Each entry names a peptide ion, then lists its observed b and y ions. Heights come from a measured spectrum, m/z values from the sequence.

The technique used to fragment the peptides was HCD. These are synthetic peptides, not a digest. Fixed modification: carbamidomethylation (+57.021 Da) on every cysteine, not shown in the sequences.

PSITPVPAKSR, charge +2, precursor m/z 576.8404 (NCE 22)
185.092	10	b_2+
298.176	20	b_3+
399.224	50	b_4+
484.798	20	y_9++
528.314	10	y_10++
558.336	20	y_5+
754.457	100	y_7+
855.505	30	y_8+

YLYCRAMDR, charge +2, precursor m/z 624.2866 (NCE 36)
175.119	100	y_1+
277.155	34	b_2+
290.146	6	y_2+
324.666	2	y_5++
404.681	6	y_6++
421.186	6	y_3+
486.213	12	y_7++
492.223	23	y_4+
542.755	6	y_8++
756.350	7	b_5+
958.427	5	b_7+
1073.454	51	b_8+

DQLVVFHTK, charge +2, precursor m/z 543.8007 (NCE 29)
147.113	19	y_1+
244.093	100	b_2+
248.160	9	y_2+
357.177	46	b_3+
385.219	11	y_3+
422.258	4	y_7++
456.245	12	b_4+
486.287	3	y_8++
532.288	25	y_4+
555.314	3	b_5+
631.356	52	y_5+
730.425	62	y_6+
839.441	2	b_7+
843.509	53	y_7+
940.489	3	b_8+

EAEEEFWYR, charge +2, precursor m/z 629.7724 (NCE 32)
175.119	40	y_1+
201.087	30	b_2+
330.130	10	b_3+
336.169	4	y_4++
338.182	78	y_2+
459.172	3	b_4+
524.262	88	y_3+
588.215	1	b_5+
671.330	100	y_4+
800.373	73	y_5+
929.415	62	y_6+
1058.458	43	y_7+
1129.495	6	y_8+

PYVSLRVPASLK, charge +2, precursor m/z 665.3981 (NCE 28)
147.113	100	y_1+
261.123	100	b_2+
515.319	67	y_5+
815.477	33	b_7+
970.604	67	y_9+
1069.673	67	y_10+
1183.683	67	b_11+

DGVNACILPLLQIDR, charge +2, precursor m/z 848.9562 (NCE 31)
173.056	2	b_2+
175.119	10	y_1+
272.124	11	b_3+
290.146	4	y_2+
386.167	5	b_4+
403.230	4	y_3+
427.758	2	y_7++
457.204	14	b_5+
531.289	7	y_4+
617.235	4	b_6+
644.373	4	y_5+
730.319	4	b_7+
757.457	3	y_6+
843.403	2	b_8+
854.509	100	y_7+
967.594	55	y_8+
1080.678	29	y_9+
1240.708	38	y_10+
1311.745	18	y_11+
1425.788	8	y_12+

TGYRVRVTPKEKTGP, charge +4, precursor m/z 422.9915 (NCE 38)
116.071	100	y_1+
159.076	12	b_2+
173.092	37	y_2+
274.140	17	y_3+
278.164	1	b_7+++
311.847	8	b_8+++
330.190	1	y_6++
367.209	34	b_6++
378.716	6	y_7++
402.235	19	y_4+
416.743	23	b_7++
429.240	1	y_8++
429.910	4	b_11+++
467.267	63	b_8++
472.609	9	b_12+++
478.241	3	b_4+
506.291	2	b_13+++
510.963	4	y_13+++
515.793	4	b_9++
525.298	12	b_14+++
529.970	6	y_14+++
531.277	23	y_5+
556.825	2	y_10++
579.841	20	b_10++
606.359	2	y_11++
644.362	9	b_11++
659.372	10	y_6+
708.410	7	b_12++
756.425	3	y_7+
787.444	3	b_14++
1030.579	1	b_9+

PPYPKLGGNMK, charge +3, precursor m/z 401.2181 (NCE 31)
147.113	20	y_1+
195.113	6	b_2+
278.153	17	y_2+
292.166	4	b_5++
310.165	3	y_6++
348.708	3	b_6++
358.176	32	b_3+
374.213	9	y_7++
392.196	5	y_3+
422.739	48	y_8++
449.218	11	y_4+
455.229	26	b_4+
462.751	1	b_9++
504.271	17	y_9++
506.239	100	y_5+
552.797	11	y_10++
583.324	25	b_5+
619.323	68	y_6+
747.418	22	y_7+
810.451	1	b_8+
844.471	89	y_8+
924.494	5	b_9+
1007.534	5	y_9+

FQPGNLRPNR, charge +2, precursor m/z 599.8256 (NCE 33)
175.119	22	y_1+
276.134	37	b_2+
289.162	1	y_2+
386.215	21	y_3+
462.262	100	y_8++
526.291	11	y_9++
813.437	8	b_7+
826.464	1	y_7+
923.517	45	y_8+
1024.532	10	b_9+

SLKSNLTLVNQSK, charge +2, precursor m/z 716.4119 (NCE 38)
147.113	24	y_1+
201.123	15	b_2+
234.145	49	y_2+
329.218	7	b_3+
362.203	21	y_3+
416.250	15	b_4+
476.246	100	y_4+
530.293	8	b_5+
575.315	53	y_5+
616.354	21	y_11++
643.377	13	b_6+
688.399	34	y_6+
744.425	7	b_7+
789.446	50	y_7+
857.509	9	b_8+
902.531	24	y_8+
956.578	4	b_9+
1016.573	19	y_9+
1070.620	3	b_10+
1103.605	42	y_10+
1231.700	9	y_11+

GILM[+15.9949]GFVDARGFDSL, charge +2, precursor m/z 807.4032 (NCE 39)
132.102	9	y_1+
171.113	63	b_2+
219.134	12	y_2+
284.197	55	b_3+
334.161	2	y_3+
431.232	3	b_4+
694.352	8	y_6+
765.389	100	y_7+
880.416	32	y_8+
979.484	31	y_9+
1126.553	13	y_10+
1183.574	60	y_11+
1330.610	4	y_12+